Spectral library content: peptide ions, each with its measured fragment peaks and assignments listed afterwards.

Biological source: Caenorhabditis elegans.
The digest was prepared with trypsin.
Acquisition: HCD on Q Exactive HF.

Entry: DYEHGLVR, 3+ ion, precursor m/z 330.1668
70.066 4
72.081 35 Imm-V
84.081 27
85.040 17
86.097 100 Imm-L/I
87.056 5
88.040 29 a1
98.985 4
102.055 3 Imm-E
107.050 12
110.072 15 Imm-H
115.050 4
118.087 27
119.049 6
120.081 5
123.081 8
129.102 5
136.076 27 Imm-Y
141.102 3
143.118 4
146.060 3
147.044 8
157.134 72
158.092 4 y1-NH3
175.119 21 y1
181.122 3
185.128 9
185.165 3
191.082 4
201.070 4
216.065 8
221.103 11
231.170 3
233.092 4
243.145 3
247.075 12
249.098 17 internal EH-H2O
251.103 37 a2
267.109 9 internal EH
271.140 6
274.187 20 y2
288.203 4
289.148 3
291.179 37 y5++
296.172 4
306.120 4
312.180 4
337.690 6
338.181 7
346.696 56 y6-H2O++
355.701 18 y6++
359.240 14
360.159 4
370.209 3
387.272 4 y3
391.209 3
429.246 16
437.233 6 y7++
444.293 44 y4
474.267 67
483.293 3
542.330 5
581.352 7 y5
587.352 3
ID confidence: 0.99